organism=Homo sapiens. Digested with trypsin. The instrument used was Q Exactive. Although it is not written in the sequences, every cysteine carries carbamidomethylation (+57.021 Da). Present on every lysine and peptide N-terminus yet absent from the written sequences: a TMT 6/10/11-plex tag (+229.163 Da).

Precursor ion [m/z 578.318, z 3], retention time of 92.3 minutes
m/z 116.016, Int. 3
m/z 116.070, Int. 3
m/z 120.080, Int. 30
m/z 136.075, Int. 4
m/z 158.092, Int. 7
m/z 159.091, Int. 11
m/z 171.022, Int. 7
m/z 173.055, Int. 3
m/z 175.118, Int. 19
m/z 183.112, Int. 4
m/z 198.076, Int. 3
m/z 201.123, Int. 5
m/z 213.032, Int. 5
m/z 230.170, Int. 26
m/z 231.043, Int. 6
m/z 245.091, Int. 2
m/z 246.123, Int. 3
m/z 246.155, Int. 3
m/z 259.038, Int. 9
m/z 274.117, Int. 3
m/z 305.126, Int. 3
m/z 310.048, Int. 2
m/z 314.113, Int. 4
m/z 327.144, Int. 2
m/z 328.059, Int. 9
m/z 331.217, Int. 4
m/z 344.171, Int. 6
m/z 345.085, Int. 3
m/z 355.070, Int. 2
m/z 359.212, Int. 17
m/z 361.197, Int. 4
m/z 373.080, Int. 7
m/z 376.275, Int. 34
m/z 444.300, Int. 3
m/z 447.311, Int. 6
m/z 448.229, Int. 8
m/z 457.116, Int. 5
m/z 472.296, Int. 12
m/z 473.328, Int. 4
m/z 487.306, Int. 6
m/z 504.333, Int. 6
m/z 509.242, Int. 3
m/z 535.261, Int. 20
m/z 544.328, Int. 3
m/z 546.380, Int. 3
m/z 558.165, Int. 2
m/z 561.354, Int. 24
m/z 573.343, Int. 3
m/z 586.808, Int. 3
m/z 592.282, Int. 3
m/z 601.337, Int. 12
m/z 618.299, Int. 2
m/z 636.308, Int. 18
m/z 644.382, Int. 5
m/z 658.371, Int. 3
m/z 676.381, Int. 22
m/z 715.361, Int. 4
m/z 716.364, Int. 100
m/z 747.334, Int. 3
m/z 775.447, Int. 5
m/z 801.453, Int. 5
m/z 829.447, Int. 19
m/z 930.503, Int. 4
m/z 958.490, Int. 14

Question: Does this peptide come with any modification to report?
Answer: No reportable modification.

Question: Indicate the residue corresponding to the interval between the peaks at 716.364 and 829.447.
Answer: They sit 113.083 apart, and that matches leucine or isoleucine (L/I) (residue mass 113.084).

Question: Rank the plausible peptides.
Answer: ELEDLEVDGQK, firm

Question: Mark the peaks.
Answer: 376.275 is y1 | 504.333 is y2 | 561.354 is y3 | 676.381 is y4 | 775.447 is y5 | 359.212 is b1 | 472.296 is b2 | 601.337 is b3 | 716.364 is b4 | 829.447 is b5 | 958.490 is b6 | 487.306 is y2-NH3 | 544.328 is y3-NH3 | 658.371 is y4-H2O | 331.217 is a1 | 444.300 is a2 | 573.343 is a3 | 801.453 is a5 | 173.055 is internal DG | 230.170 is tag ion

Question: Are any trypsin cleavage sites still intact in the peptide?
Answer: No missed sites.

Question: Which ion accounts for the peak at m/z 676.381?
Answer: Peak m/z 676.381 -> y4: the last 4 residues (DGQK), charge 1+.

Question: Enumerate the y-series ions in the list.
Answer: y1, y2, y3, y4 and y5.

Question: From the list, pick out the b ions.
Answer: b1, b2, b3, b4, b5 and b6.